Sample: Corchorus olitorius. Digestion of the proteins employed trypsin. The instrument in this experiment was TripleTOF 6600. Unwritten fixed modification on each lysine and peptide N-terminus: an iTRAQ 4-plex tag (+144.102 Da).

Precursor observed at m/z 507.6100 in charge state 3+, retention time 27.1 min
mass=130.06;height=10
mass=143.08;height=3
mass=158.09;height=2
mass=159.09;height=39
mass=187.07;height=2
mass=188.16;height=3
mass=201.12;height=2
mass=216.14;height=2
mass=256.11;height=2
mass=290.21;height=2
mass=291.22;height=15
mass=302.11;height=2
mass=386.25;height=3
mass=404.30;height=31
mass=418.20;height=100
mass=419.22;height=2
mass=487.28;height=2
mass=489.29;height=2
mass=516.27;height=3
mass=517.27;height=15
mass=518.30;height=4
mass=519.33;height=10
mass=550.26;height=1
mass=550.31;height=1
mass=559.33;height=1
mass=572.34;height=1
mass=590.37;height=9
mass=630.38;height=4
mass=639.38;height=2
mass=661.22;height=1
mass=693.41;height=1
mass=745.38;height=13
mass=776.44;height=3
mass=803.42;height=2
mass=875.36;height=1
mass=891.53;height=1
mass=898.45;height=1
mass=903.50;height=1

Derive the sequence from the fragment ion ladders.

Precursor m/z 507.6100, charge 3+, neutral mass 1519.808 Da.

y ladder, starting at 19.018 for water plus a proton, read from the C-terminus:
y1 291.22: +272.20 = K(+144.10)
y2 404.30: +113.08 = L/I
y3 519.33: +115.03 = D
y4 590.37: +71.04 = A
y5 776.44: +186.07 = W
Delta (MH+ - last y): 744.38 = a gap, left open

The b series is read from the N-terminus and starts from a proton (1.007):
b1 216.14: +215.13 = A with the terminal +144.10
b3 418.20: +202.06 = a gap that may be A + M, or C + V, or D + S (this step gives no order)
b4 517.27: +99.07 = V
b6 745.38: +228.11 = a gap that may be D + L/I, or E + V, or M + P (this step gives no order)

Together the steps give A(202.06 Da)V(228.11 Da)WADLK, with each open stretch written as its mass. Mass does not tell L from I, so L stands for either.

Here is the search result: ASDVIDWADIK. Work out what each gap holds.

202.06 = SD (calculated 202.059)
228.11 = ID (calculated 228.111)
Peptide mass: 1519.813 Da (calculated).

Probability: 99%
Peak assignments:
  291.22 y1+ +K
  404.30 y2+ +I
  519.33 y3+ +D
  590.37 y4+ +A
  776.44 y5+ +W
  216.14 b1+ +A
  418.20 b3+ +SD
  517.27 b4+ +V
  630.38 b5+ +I
  745.38 b6+ +D
  572.34 y4-H2O+
  188.16 a1+
  489.29 a4+
  187.07 internal-AD
  302.11 internal-DW
  159.09 immonium W